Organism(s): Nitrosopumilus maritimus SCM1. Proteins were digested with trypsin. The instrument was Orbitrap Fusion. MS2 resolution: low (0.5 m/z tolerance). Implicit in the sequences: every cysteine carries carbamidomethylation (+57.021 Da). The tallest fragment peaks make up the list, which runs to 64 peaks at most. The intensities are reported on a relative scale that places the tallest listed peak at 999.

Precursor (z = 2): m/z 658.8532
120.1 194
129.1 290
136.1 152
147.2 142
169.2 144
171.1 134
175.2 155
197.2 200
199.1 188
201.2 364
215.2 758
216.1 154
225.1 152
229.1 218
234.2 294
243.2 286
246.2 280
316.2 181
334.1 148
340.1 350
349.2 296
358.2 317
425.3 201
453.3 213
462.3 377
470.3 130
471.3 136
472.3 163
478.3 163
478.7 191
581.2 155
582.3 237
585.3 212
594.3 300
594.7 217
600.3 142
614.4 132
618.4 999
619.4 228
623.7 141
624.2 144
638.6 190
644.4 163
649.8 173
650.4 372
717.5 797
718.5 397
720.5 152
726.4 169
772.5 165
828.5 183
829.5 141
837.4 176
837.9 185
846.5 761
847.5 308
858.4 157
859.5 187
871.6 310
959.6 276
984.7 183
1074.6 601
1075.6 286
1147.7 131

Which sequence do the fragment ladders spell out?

Precursor m/z = 658.8532, charge = 2+, neutral mass = 1315.692 Da.

y series, read from the C-terminus, beginning at water plus a proton (19.018):
y1 147.2: +128.2 = K/Q
y2 234.2: +87.0 = S
y3 349.2: +115.0 = D
y4 462.3: +113.1 = L/I
y? 618.4: +156.1 = a gap consistent with R, or G + V
y? 717.5: +99.1 = V
y? 846.5: +129.0 = E
y? 959.6: +113.1 = L/I
y? 1074.6: +115.0 = D
The last y ion falls 242.1 short of MH+, which corresponds to a gap consistent with E + L/I, or K/Q + N

b series, read from the N-terminus, beginning at a proton (1.007):
b2 243.2: +242.2 = a gap consistent with E + L/I, or K/Q + N
b3 358.2: +115.0 = D
b4 471.3: +113.1 = L/I
b5 600.3: +129.0 = E

The steps fix <gap 242.2>DLEV<gap 156.1>LDS(K/Q), where a mass stands for residues that they leave open. L is written for L/I.

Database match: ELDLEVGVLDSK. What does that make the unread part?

242.2 Da is EL, whose residues add up to 242.127.
156.1 Da is GV, whose residues add up to 156.090.
Its calculated mass is 1315.687 Da, and the precursor gives 1315.692.

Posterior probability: 99%
Identified fragments: y1-18 (129.1), y1 (147.2), a2 (215.2), b2-18 (225.1), y2 (234.2), b2 (243.2), b3-18 (340.1), y3 (349.2), b3 (358.2), b4-18 (453.3), y4 (462.3), b4 (471.3), b5-18 (582.3), y11^2 (594.3), b5 (600.3), y6 (618.4), y6+i (619.4), parent-18^2 (649.8), y7 (717.5), y7+i (718.5), y8-18 (828.5), b8-18 (837.4), y8 (846.5), y8+i (847.5), y9 (959.6), y10 (1074.6), y10+i (1075.6)